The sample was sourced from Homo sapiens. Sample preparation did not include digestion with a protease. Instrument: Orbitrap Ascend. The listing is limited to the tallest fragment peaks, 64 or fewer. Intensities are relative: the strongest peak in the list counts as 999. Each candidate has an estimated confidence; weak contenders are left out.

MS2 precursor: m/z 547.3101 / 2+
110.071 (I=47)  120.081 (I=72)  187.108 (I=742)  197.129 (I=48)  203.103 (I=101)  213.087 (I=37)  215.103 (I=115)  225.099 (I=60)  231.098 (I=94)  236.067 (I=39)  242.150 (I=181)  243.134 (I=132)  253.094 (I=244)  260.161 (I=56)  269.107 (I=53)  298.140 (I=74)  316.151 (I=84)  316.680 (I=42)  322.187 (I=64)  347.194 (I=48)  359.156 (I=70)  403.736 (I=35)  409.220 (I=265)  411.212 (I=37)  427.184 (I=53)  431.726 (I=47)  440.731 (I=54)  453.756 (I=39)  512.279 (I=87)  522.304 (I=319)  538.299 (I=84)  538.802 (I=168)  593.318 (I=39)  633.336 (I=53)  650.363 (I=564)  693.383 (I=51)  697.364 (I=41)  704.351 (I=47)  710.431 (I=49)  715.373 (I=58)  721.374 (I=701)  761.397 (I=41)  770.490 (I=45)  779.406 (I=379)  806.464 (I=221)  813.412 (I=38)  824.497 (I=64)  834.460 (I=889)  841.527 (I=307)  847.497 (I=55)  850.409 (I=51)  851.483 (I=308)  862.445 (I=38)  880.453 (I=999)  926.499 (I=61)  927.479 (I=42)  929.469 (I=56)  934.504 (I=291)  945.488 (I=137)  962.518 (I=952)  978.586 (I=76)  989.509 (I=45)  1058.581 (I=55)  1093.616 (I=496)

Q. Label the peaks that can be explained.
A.
* 260.161 = y2
* 770.490 = y6
* 841.527 = y7
* 978.586 = y8
* 253.094 = b2
* 593.318 = b5
* 721.374 = b6
* 834.460 = b7
* 962.518 = b8
* 242.150 = y2-H2O
* 243.134 = y2-NH3
* 824.497 = y7-NH3
* 704.351 = b6-NH3
* 409.220 = b7-NH3²⁺
* 945.488 = b8-NH3
* 225.099 = a2
* 693.383 = a6
* 806.464 = a7
* 538.802 = precursor-NH3²⁺
* 1093.616 = precursor
* 110.071 = H immonium

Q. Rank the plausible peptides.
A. DHARLQLQL
ID confidence: very strong, 99%
Likely co-fragmented peptide: DVTEQISRF/2 at m/z 547.78, with b2 215.103, b3 316.151, y2 322.187, y4 522.304, y5 650.363, y6 779.406, y7 880.453, b8 929.469